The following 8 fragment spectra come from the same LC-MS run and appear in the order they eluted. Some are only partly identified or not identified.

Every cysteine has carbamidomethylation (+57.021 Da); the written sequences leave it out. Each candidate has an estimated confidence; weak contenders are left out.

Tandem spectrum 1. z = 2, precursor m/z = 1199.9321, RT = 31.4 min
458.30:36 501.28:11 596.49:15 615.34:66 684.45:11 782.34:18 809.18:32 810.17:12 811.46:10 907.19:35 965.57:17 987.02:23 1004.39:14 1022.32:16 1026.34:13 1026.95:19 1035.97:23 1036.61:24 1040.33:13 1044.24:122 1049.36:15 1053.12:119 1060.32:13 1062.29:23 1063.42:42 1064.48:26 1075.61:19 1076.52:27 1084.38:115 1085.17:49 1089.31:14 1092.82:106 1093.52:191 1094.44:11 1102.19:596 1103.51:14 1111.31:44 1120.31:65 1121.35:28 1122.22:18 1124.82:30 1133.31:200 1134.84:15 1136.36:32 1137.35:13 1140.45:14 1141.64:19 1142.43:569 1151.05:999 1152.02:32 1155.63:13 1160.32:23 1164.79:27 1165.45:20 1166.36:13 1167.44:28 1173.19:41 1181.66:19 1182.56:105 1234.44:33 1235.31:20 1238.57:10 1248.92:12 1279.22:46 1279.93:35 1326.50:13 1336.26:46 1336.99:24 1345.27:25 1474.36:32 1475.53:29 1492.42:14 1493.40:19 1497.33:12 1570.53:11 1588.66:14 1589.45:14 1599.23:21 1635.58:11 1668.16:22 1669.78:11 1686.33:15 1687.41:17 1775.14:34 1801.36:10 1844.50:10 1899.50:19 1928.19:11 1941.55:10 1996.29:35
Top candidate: TEARS[Phospho]S[Phospho]DEENGPPSS[Phospho]PDLDR 0.75 or TEARS[Phospho]S[Phospho]DEENGPPS[Phospho]SPDLDR 0.20
The fragments leave the site open.
Measured neutral mass: 2397.850 Da
Peak identities under the best match: 1151.05 (prec-H3PO4++), 615.34 (y5), 1120.31 (y10), 1279.22 (b10), 1336.26 (b11), 1063.42 (y9), 458.30 (b4), 907.19 (b7), 1234.44 (y11), 1136.36 (y11-H3PO4), 809.18 (b7-H3PO4), 1121.35 (y10 iso1), 1064.48 (y9 iso1), 1165.45 (b9), 1235.31 (y11 iso1), 1166.36 (b9 iso1), 810.17 (b7-H3PO4 iso1)

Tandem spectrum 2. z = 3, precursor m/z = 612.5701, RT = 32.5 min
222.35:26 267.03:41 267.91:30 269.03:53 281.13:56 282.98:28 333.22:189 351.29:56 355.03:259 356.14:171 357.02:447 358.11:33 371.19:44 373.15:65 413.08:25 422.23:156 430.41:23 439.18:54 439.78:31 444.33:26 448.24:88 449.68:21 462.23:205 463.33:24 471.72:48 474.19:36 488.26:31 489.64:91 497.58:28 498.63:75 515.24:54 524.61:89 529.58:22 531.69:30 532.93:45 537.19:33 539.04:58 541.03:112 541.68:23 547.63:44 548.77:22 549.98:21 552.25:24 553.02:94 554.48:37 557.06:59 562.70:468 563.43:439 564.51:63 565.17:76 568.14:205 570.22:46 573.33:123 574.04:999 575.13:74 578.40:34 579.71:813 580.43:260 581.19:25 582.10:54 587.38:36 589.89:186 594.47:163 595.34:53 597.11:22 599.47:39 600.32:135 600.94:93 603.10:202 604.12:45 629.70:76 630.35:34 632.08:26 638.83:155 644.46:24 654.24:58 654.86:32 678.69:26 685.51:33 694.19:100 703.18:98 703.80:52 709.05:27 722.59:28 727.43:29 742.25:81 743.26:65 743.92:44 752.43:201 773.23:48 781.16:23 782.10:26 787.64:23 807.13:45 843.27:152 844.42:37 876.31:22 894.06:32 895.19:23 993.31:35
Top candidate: S[Phospho]RTAS[Phospho]GSSVTS[Phospho]LEGTR 0.45 or SRT[Phospho]AS[Phospho]GSSVTS[Phospho]LEGTR 0.25 or S[Phospho]RT[Phospho]ASGSSVTS[Phospho]LEGTR 0.10 or S[Phospho]RTASGS[Phospho]SVTS[Phospho]LEGTR 0.05 or none of these 0.15
The fragments leave the site open.
Measured neutral mass: 1834.688 Da
Peak identities under the best match: 579.71 (prec-H3PO4+++), 355.03 (b7-H3PO4++), 462.23 (y4), 752.43 (b13++), 333.22 (y3), 422.23 (y7++), 638.83 (b12-H3PO4++), 843.27 (y7), 703.18 (b6-NH3 or b13-H3PO4++), 742.25 (y6), 565.17 (b5-H3PO4), 993.31 (b9), 463.33 (y4 iso1)

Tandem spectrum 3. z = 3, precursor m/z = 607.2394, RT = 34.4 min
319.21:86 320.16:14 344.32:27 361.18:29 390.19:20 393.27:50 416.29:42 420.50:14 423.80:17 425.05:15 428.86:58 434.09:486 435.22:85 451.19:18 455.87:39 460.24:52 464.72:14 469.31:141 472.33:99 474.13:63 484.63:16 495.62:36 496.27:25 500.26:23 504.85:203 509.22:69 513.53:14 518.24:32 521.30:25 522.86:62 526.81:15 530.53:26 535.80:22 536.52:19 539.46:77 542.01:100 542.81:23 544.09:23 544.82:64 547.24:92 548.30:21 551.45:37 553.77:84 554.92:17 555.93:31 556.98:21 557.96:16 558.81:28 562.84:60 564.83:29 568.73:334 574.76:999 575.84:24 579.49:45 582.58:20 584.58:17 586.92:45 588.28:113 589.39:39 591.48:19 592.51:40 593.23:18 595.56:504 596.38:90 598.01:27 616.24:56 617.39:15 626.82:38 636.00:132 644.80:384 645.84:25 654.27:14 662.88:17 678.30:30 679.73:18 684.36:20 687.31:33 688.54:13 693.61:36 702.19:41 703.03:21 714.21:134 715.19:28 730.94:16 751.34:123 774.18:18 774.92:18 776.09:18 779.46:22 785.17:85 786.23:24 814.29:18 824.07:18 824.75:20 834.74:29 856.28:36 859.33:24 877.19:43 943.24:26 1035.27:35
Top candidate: S[Phospho]RTAS[Phospho]LTSAAS[Phospho]IDGSR 0.60 or SRT[Phospho]AS[Phospho]LTSAAS[Phospho]IDGSR 0.25 or none of these 0.15
The fragments leave the site open.
Measured neutral mass: 1818.696 Da
Peak identities under the best match: 574.76 (prec-H3PO4+++), 434.09 (y4), 644.80 (b12-H3PO4++), 504.85 (b10-H3PO4++), 469.31 (b9-H3PO4++), 714.21 (y6), 751.34 (b13++), 588.28 (b11-H3PO4++), 472.33 (y9++), 547.24 (y5), 319.21 (y3), 785.17 (y7), 435.22 (y4 iso1), 553.77 (b10++), 616.24 (y6-H3PO4), 877.19 (b7), 702.19 (b13-H3PO4++), 856.28 (y8), 1035.27 (b9), 687.31 (y7-H3PO4), 678.30 (b6-H3PO4), 715.19 (y6 iso1), 943.24 (y9), 786.23 (y7 iso1), 548.30 (y5 iso1), 390.19 (b7-H3PO4++), 617.39 (y6-H3PO4 iso1)

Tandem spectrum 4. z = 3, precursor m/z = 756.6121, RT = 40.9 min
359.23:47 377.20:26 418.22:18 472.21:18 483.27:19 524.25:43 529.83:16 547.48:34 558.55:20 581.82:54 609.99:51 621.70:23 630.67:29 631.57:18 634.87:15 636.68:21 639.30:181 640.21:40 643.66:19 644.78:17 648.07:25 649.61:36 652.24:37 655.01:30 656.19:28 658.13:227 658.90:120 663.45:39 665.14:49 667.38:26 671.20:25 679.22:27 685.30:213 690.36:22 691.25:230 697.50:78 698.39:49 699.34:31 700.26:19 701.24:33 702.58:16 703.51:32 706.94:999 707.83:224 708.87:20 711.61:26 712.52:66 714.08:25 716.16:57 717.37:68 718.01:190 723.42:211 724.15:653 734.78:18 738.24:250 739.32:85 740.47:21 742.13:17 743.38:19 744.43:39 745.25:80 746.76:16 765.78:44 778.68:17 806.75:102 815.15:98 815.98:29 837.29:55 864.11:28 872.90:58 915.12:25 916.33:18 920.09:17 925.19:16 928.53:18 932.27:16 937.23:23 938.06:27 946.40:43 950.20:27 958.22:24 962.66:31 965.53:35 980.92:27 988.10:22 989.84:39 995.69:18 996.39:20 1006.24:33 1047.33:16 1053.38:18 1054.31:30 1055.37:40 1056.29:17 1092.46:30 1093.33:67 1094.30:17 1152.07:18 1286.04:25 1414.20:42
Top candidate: no confident match
Measured neutral mass: 2266.814 Da

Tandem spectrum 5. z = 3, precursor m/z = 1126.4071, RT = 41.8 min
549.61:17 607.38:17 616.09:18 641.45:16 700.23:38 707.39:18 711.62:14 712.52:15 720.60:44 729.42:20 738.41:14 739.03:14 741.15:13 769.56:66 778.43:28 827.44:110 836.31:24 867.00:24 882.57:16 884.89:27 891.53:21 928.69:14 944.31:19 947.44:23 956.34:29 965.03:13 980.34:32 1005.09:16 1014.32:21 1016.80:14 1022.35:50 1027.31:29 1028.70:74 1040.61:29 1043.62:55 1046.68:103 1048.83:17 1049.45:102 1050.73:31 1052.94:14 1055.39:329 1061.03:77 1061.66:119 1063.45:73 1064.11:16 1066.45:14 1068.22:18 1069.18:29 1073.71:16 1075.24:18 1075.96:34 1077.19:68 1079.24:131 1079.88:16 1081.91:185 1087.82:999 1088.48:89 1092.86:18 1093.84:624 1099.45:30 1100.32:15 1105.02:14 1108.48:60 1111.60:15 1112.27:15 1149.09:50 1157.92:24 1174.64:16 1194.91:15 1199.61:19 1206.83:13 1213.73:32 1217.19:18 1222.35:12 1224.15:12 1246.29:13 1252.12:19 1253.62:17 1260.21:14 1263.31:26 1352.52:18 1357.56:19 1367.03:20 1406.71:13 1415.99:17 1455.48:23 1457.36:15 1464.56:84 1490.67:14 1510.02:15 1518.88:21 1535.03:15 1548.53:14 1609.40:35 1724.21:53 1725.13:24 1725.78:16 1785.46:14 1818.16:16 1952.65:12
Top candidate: GPAGS[Phospho]PCEEGDDVEEDGTS[Phospho]DLRDEASS[Phospho]VTR 0.30 or GPAGS[Phospho]PCEEGDDVEEDGTS[Phospho]DLRDEAS[Phospho]SVTR 0.30 or GPAGS[Phospho]PCEEGDDVEEDGTS[Phospho]DLRDEASSVT[Phospho]R 0.15 or GPAGS[Phospho]PCEEGDDVEEDGT[Phospho]SDLRDEASS[Phospho]VTR 0.05 or none of these 0.20
The fragments leave the site open.
Measured neutral mass: 3376.199 Da
Peak identities under the best match: 1093.84 (prec-H3PO4+++), 827.44 (y14++), 1464.56 (y25++), 1063.45 (y18++), 1022.35 (b10), 700.23 (y6), 1609.40 (b15), 778.43 (y14-H3PO4++), 884.89 (y15++), 1157.92 (y21-H3PO4++), 836.31 (b8), 1455.48 (y25-H2O++), 1367.03 (y24-H3PO4++)

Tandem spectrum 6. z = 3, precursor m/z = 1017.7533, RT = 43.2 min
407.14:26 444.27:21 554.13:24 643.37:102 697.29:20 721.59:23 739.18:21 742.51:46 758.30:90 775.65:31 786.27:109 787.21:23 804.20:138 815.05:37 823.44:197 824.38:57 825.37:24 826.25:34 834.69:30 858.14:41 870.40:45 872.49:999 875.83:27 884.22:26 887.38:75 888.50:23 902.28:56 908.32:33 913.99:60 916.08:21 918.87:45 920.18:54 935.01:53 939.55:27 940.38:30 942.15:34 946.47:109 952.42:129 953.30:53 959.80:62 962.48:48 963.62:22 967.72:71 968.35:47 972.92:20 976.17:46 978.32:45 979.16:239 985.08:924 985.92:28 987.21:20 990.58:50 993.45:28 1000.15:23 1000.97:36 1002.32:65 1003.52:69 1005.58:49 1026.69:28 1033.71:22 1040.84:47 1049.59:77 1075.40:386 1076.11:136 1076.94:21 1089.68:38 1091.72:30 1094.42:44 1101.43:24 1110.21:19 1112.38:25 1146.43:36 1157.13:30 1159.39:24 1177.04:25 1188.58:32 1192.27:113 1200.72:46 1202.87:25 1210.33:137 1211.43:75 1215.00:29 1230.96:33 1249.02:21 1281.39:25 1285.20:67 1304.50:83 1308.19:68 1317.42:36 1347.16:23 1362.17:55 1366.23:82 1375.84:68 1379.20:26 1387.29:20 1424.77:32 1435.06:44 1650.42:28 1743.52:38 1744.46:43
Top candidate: EAQDKS[Phospho]YPQT[Phospho]PPPS[Phospho]PSVDEPNMLVGK 0.80 or none of these 0.20
Measured neutral mass: 3050.238 Da
Peak identities: 872.49 (y16++), 985.08 (prec-H3PO4+++), 1075.40 (y19++), 823.44 (y16-H3PO4++ or y15++), 804.20 (b7-H3PO4), 1210.33 (b10-H3PO4), 643.37 (y12++), 758.30 (y7), 1304.50 (y22++), 1366.23 (b23-H2O++ or b23-NH3++), 1211.43 (b10-H3PO4 iso1), 887.38 (y8), 1308.19 (b10), 1002.32 (y9), 902.28 (b7), 1744.46 (y16 iso1), 1743.52 (y16), 1188.58 (y11), 834.69 (b14-H3PO4++), 1101.43 (y10), 554.13 (b5-H2O), 888.50 (y8 iso1), 1033.71 (b18-H3PO4++), 739.18 (b6), 1110.21 (b9-NH3)

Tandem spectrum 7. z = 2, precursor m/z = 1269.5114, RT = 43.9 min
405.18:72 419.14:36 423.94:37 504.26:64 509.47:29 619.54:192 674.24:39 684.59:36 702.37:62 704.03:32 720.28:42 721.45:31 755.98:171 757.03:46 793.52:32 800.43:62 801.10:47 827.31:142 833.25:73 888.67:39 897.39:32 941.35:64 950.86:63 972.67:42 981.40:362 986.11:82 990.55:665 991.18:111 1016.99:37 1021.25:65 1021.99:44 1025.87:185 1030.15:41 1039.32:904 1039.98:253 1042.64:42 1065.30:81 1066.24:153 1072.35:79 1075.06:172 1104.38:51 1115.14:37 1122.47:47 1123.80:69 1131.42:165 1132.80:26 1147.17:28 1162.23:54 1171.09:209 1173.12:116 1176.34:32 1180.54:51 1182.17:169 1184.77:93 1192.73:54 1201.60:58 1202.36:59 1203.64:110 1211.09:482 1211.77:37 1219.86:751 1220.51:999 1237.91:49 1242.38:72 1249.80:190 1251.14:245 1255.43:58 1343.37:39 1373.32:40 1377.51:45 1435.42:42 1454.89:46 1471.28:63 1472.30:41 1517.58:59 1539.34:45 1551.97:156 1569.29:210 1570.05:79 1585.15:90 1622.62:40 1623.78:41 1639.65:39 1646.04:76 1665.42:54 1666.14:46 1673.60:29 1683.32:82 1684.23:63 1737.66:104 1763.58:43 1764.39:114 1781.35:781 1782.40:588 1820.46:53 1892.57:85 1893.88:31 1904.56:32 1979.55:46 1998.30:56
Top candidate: SSTLAPAQPDGT[Phospho]ESEWT[Phospho]DVETR isolated at M+1 0.65 or SSTLAPAQPDGTES[Phospho]EWT[Phospho]DVETR isolated at M+1 0.30
The fragments leave the site open.
Measured neutral mass: 2537.008 Da (M+1 peak)
Peak identities under the best match: 1220.51 (prec-H3PO4++), 1039.32 (y17++), 1781.35 (y14), 990.55 (y17-H3PO4++), 1782.40 (y14 iso1), 1569.29 (y12), 619.54 (y5), 1025.87 (y18-H3PO4++), 1075.06 (y18++), 1182.17 (y20++), 1131.42 (y19++), 1173.12 (y20-H2O++), 991.18 (y16++), 1737.66 (b16), 1892.57 (y15-NH3), 986.11 (y7), 405.18 (y3), 504.26 (y4), 702.37 (y6-H3PO4), 800.43 (y6), 1202.36 (y9), 1104.38 (y9-H3PO4), 1763.58 (y14-H2O), 1639.65 (b16-H3PO4)

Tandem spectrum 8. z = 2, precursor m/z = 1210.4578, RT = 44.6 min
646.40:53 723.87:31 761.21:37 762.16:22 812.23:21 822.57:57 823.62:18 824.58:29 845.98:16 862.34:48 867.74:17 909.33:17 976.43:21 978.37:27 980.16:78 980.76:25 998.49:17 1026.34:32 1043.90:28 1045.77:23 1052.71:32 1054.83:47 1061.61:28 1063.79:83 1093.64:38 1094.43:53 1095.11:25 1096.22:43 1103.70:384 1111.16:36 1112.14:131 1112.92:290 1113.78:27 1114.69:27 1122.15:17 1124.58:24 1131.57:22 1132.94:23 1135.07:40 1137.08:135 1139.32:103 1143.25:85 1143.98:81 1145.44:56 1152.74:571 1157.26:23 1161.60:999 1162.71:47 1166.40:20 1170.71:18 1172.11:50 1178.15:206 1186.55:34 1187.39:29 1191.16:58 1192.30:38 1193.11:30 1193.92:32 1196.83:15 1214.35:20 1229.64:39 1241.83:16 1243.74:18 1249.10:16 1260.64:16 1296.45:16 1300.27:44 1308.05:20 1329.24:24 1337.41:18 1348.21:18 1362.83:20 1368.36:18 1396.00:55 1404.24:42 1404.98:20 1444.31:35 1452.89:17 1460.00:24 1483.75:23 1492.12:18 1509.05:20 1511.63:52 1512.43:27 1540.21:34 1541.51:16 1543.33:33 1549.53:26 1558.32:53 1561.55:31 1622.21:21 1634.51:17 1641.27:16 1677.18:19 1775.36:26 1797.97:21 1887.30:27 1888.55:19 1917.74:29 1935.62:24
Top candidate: S[Phospho]LHGEFSAS[Phospho]DS[Phospho]SLTDIQETR 0.40 or S[Phospho]LHGEFSAS[Phospho]DSS[Phospho]LTDIQETR 0.20 or SLHGEFS[Phospho]AS[Phospho]DS[Phospho]SLTDIQETR 0.15 or SLHGEFS[Phospho]AS[Phospho]DSS[Phospho]LTDIQETR 0.05 or none of these 0.20
The fragments leave the site open.
Measured neutral mass: 2418.901 Da
Peak identities under the best match: 1161.60 (prec-H3PO4++), 1063.79 (b18-H2O++), 1191.16 (b10), 1558.32 (b13), 646.40 (y5), 1511.63 (y12), 862.34 (y7), 1192.30 (b10 iso1), 761.21 (y6), 1561.55 (b14-H3PO4), 1917.74 (b17-H3PO4), 978.37 (b9-H3PO4), 1512.43 (y12 iso1), 1131.57 (y10-H3PO4), 762.16 (y6 iso1)

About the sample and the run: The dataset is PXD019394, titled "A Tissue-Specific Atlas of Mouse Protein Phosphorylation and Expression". Sample origin: Mus musculus. Sample conditions: run type: fraction series; material: testis; extract: phosphopeptides, SCX-IMAC enrichment; fraction: 2. The enzyme used for digestion was trypsin. These are CID spectra acquired on LTQ Orbitrap. MS2 resolution: low (0.5 m/z tolerance).